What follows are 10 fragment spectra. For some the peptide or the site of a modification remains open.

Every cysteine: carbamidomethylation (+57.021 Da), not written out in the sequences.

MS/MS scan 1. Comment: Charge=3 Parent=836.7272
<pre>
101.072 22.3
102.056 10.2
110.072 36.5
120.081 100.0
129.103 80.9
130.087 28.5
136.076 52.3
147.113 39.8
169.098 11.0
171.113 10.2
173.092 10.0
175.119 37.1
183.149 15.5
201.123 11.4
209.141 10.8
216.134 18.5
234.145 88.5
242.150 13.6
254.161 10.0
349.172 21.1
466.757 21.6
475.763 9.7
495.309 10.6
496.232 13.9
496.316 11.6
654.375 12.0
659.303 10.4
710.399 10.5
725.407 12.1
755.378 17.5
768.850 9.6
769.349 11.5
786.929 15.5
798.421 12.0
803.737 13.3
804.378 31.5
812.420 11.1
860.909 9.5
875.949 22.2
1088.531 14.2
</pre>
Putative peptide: none found
Precursor neutral mass: 2507.160 Da

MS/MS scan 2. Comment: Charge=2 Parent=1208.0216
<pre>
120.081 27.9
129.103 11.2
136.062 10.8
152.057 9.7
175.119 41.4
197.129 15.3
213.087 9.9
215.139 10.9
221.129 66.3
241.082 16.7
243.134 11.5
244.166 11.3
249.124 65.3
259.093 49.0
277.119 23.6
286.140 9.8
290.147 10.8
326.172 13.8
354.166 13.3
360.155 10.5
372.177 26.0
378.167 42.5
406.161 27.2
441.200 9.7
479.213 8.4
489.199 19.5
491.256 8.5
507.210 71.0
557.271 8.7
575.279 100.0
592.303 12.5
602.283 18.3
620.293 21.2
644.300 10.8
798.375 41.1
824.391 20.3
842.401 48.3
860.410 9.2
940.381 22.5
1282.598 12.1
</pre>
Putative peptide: none found
Precursor neutral mass: 2414.029 Da

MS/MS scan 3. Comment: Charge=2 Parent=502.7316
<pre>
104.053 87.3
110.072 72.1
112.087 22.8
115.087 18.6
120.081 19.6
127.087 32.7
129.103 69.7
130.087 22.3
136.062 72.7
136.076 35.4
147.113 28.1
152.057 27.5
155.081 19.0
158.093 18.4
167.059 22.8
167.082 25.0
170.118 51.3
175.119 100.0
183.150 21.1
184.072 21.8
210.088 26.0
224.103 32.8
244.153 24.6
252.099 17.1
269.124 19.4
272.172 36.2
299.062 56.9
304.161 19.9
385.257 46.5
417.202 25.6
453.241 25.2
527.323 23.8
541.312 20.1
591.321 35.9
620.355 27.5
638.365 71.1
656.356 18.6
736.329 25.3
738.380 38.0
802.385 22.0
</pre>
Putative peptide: NGPPSS[Phospho]PLR
ID confidence: 0.80
Alternatives: NGPPS[Phospho]SPLR - 0.15
Same sequence; the site is what is uncertain.
Precursor neutral mass: 1003.449 Da
Annotation (top candidate):
<pre>
104.053 87.3 <unknown>
110.072 72.1 <unknown>
112.087 22.8 <imm R-NH3>
115.087 18.6 <unknown>
120.081 19.6 <unknown>
127.087 32.7 <unknown>
129.103 69.7 <unknown>
130.087 22.3 <unknown>
136.062 72.7 <unknown>
136.076 35.4 <unknown>
147.113 28.1 <unknown>
152.057 27.5 <unknown>
155.081 19.0 <unknown>
158.093 18.4 <y1-NH3>
167.059 22.8 <unknown>
167.082 25.0 <unknown>
170.118 51.3 <unknown>
175.119 100.0 <y1>
183.150 21.1 <unknown>
184.072 21.8 <unknown>
210.088 26.0 <unknown>
224.103 32.8 <unknown>
244.153 24.6 <unknown>
252.099 17.1 <b3-NH3>
269.124 19.4 <b3>
272.172 36.2 <unknown>
299.062 56.9 <unknown>
304.161 19.9 <unknown>
385.257 46.5 <y3>
417.202 25.6 <y7++>
453.241 25.2 <unknown>
527.323 23.8 <unknown>
541.312 20.1 <y5-H3PO4>
591.321 35.9 <unknown>
620.355 27.5 <unknown>
638.365 71.1 <y6-H3PO4>
656.356 18.6 <unknown>
736.329 25.3 <y6>
738.380 38.0 <unknown>
802.385 22.0 <unknown>
</pre>

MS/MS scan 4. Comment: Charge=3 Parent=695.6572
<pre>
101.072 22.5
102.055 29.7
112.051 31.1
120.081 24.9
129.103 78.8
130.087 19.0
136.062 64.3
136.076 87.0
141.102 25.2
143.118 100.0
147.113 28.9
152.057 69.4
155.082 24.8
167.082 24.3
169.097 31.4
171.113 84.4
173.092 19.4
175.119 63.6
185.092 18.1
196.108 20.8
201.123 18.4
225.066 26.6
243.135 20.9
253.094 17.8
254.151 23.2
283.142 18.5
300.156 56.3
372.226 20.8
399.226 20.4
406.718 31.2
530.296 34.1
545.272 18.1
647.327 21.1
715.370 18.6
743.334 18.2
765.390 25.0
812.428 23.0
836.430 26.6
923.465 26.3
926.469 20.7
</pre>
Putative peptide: AVEVLEEQYGGPGQGTGS[Phospho]VK
ID confidence: 0.70
Alternatives: AVEVLEEQYGGPGQGT[Phospho]GSVK - 0.25
Same sequence; the site is what is uncertain.
Precursor neutral mass: 2083.950 Da
Annotation (top candidate):
<pre>
101.072 22.5 <imm Q>
102.055 29.7 <imm E>
112.051 31.1 <unknown>
120.081 24.9 <unknown>
129.103 78.8 <y1-H2O>
130.087 19.0 <y1-NH3>
136.062 64.3 <unknown>
136.076 87.0 <imm Y>
141.102 25.2 <unknown>
143.118 100.0 <a2>
147.113 28.9 <y1>
152.057 69.4 <unknown>
155.082 24.8 <int. GP>
167.082 24.3 <unknown>
169.097 31.4 <unknown>
171.113 84.4 <b2>
173.092 19.4 <unknown>
175.119 63.6 <unknown>
185.092 18.1 <unknown>
196.108 20.8 <unknown>
201.123 18.4 <unknown>
225.066 26.6 <unknown>
243.135 20.9 <int. LE>
253.094 17.8 <unknown>
254.151 23.2 <unknown>
283.142 18.5 <int. PGQ>
300.156 56.3 <b3>
372.226 20.8 <y4-H3PO4>
399.226 20.4 <b4>
406.718 31.2 <y9-H3PO4++>
530.296 34.1 <y6-H3PO4>
545.272 18.1 <y12-H3PO4++>
647.327 21.1 <unknown>
715.370 18.6 <y8-H3PO4>
743.334 18.2 <unknown>
765.390 25.0 <unknown>
812.428 23.0 <y9-H3PO4>
836.430 26.6 <unknown>
923.465 26.3 <unknown>
926.469 20.7 <y11-H3PO4>
</pre>

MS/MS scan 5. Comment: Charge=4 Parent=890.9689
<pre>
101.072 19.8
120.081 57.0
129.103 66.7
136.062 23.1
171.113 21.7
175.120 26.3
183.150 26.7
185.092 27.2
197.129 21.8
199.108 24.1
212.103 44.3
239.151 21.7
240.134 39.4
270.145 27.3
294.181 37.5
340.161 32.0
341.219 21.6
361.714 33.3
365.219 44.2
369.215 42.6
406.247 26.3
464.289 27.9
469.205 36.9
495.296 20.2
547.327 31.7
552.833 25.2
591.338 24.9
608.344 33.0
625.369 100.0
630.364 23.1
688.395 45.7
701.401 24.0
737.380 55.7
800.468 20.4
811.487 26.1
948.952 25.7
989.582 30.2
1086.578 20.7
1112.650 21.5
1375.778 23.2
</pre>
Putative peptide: not identified
Precursor neutral mass: 3559.846 Da

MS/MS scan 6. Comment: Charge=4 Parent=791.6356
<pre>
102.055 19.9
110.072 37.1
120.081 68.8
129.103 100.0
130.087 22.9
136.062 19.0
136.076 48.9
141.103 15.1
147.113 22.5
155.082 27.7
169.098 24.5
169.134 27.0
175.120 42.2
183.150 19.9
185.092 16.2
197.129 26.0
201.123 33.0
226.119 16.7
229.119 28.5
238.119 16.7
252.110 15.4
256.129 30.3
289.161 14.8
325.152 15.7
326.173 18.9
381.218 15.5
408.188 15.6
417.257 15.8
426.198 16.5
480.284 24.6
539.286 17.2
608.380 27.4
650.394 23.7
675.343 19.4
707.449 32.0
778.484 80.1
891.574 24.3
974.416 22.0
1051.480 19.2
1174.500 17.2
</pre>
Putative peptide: no confident match
Precursor neutral mass: 3162.513 Da

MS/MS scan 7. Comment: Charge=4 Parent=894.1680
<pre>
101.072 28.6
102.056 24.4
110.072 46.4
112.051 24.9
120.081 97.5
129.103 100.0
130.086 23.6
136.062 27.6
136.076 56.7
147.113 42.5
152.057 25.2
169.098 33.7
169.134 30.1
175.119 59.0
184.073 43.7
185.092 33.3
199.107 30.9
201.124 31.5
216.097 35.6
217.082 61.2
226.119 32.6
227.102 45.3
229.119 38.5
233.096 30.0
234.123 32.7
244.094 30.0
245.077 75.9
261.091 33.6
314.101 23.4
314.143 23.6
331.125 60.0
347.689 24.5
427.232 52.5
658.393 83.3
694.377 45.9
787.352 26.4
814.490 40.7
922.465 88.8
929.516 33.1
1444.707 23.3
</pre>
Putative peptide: unidentified
Precursor neutral mass: 3572.643 Da

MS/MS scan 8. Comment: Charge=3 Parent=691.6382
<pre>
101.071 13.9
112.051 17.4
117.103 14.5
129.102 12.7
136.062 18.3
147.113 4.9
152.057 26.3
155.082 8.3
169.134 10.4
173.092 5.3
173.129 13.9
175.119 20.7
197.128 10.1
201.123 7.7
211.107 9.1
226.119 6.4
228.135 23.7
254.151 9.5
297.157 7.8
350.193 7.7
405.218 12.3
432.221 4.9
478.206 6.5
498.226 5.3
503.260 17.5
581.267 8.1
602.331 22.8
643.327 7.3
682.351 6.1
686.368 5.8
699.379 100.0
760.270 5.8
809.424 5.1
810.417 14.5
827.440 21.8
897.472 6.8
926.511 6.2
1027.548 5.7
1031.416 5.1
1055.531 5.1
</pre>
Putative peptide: TS[Phospho]AANS[Phospho]PSVATVQPVAQER
ID confidence: 0.45
Alternatives: T[Phospho]SAANS[Phospho]PSVATVQPVAQER - 0.15; TSAANS[Phospho]PS[Phospho]VATVQPVAQER - 0.15; TS[Phospho]AANSPS[Phospho]VATVQPVAQER - 0.05
Same sequence; the site is what is uncertain.
Precursor neutral mass: 2071.893 Da
Annotation (top candidate):
<pre>
101.071 13.9 <imm Q>
112.051 17.4 <unknown>
117.103 14.5 <unknown>
129.102 12.7 <unknown>
136.062 18.3 <unknown>
147.113 4.9 <unknown>
152.057 26.3 <unknown>
155.082 8.3 <int. AT-H2O>
169.134 10.4 <int. PV-CO>
173.092 5.3 <int. AT>
173.129 13.9 <int. TV-CO>
175.119 20.7 <y1>
197.128 10.1 <int. PV>
201.123 7.7 <int. TV>
211.107 9.1 <unknown>
226.119 6.4 <int. QP>
228.135 23.7 <int. VQ>
254.151 9.5 <unknown>
297.157 7.8 <unknown>
350.193 7.7 <y6++>
405.218 12.3 <y7-H2O++>
432.221 4.9 <y3>
478.206 6.5 <unknown>
498.226 5.3 <unknown>
503.260 17.5 <y4>
581.267 8.1 <unknown>
602.331 22.8 <y5>
643.327 7.3 <unknown>
682.351 6.1 <y6-NH3>
686.368 5.8 <unknown>
699.379 100.0 <y6>
760.270 5.8 <unknown>
809.424 5.1 <y7-H2O>
810.417 14.5 <y7-NH3>
827.440 21.8 <y7>
897.472 6.8 <unknown>
926.511 6.2 <y8>
1027.548 5.7 <y9>
1031.416 5.1 <unknown>
1055.531 5.1 <unknown>
</pre>

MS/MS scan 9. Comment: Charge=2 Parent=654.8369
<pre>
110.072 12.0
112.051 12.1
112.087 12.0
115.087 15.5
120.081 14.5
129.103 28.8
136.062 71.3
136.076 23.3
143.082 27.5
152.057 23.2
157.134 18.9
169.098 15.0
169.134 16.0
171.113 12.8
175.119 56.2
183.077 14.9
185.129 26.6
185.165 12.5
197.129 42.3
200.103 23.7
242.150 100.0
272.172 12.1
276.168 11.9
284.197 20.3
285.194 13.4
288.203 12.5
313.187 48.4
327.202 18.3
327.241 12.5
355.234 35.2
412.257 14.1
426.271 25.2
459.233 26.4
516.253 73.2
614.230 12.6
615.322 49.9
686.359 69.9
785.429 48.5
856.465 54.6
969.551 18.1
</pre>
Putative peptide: AAVIAVAVGGTGS[Phospho]R
ID confidence: 0.65
Alternatives: AAVIAVAVGGT[Phospho]GSR - 0.35
Same sequence; the site is what is uncertain.
Precursor neutral mass: 1307.659 Da
Annotation (top candidate):
<pre>
110.072 12.0 <unknown>
112.051 12.1 <unknown>
112.087 12.0 <imm R-NH3>
115.087 15.5 <a2>
120.081 14.5 <unknown>
129.103 28.8 <unknown>
136.062 71.3 <unknown>
136.076 23.3 <unknown>
143.082 27.5 <b2>
152.057 23.2 <unknown>
157.134 18.9 <int. IA-CO>
169.098 15.0 <unknown>
169.134 16.0 <unknown>
171.113 12.8 <int. AV>
175.119 56.2 <y1>
183.077 14.9 <unknown>
185.129 26.6 <int. IA>
185.165 12.5 <unknown>
197.129 42.3 <unknown>
200.103 23.7 <unknown>
242.150 100.0 <b3>
272.172 12.1 <unknown>
276.168 11.9 <unknown>
284.197 20.3 <int. AVI>
285.194 13.4 <unknown>
288.203 12.5 <unknown>
313.187 48.4 <unknown>
327.202 18.3 <int. VAVG>
327.241 12.5 <a4>
355.234 35.2 <b4>
412.257 14.1 <unknown>
426.271 25.2 <b5>
459.233 26.4 <y5-H3PO4>
516.253 73.2 <y6-H3PO4>
614.230 12.6 <y6>
615.322 49.9 <y7-H3PO4>
686.359 69.9 <y8-H3PO4>
785.429 48.5 <y9-H3PO4>
856.465 54.6 <y10-H3PO4>
969.551 18.1 <y11-H3PO4>
</pre>

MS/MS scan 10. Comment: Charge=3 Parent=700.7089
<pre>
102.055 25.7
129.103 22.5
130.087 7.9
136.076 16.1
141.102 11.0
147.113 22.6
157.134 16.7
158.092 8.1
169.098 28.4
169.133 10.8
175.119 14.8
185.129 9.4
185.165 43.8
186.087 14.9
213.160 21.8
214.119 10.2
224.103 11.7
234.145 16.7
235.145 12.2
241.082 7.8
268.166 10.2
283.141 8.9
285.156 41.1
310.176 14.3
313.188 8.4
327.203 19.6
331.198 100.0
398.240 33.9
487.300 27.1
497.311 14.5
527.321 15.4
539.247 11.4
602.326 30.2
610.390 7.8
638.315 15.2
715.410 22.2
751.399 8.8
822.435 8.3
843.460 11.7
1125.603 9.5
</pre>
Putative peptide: unassigned
Precursor neutral mass: 2099.105 Da

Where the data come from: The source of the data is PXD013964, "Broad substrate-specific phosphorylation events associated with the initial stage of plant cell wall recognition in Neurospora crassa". The sample was sourced from Neurospora crassa. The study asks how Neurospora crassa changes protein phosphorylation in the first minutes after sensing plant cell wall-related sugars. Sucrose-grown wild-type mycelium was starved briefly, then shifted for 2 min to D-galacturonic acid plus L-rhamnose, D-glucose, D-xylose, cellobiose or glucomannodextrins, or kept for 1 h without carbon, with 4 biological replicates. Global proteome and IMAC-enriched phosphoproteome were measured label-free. Data acquired on Q Exactive.